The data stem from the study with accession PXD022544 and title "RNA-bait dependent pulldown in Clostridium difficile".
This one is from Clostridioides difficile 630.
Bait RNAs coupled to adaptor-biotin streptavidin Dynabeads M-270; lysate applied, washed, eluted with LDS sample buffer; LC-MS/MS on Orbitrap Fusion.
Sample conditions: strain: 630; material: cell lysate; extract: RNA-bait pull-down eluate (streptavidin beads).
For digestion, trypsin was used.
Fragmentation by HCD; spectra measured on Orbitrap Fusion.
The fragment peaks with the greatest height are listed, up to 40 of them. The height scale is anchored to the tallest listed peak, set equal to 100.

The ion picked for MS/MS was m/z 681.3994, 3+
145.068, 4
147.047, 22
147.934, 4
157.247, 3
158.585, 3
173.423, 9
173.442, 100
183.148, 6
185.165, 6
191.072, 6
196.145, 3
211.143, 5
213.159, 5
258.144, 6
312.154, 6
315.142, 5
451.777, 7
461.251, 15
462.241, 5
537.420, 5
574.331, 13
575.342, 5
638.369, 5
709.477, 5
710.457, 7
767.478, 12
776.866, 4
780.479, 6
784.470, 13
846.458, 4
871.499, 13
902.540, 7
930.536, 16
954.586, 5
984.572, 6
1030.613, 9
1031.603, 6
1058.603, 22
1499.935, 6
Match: VLDRLLGYQISPILWQK
Confidence: near certain, 99%
Close rivals: none close
Molecular formula: C97H156N24O24
Mass error: +1.9 ppm
Cleavages seen: 9 of 16
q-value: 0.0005
Source protein: DNA topoisomerase 1 (topA, Q18BD6)
Position in protein: 142-158
Taxon: Clostridioides difficile
Precursor neutral mass: 2041.176 Da
Residues whose order the peaks leave open: V1-L2, D3-L6, P12-I13, W15-K17
Ion assignments: 461.251: y3 | 574.331: y4 | 784.470: y6 | 871.499: y7 | 984.572: y8 | 638.369: y10(2+) | 213.159: b2 | 710.457: b6 | 767.478: b7 | 930.536: b8 | 1058.603: b9 | 258.144: y2-NH3 | 185.165: a2 | 902.540: a8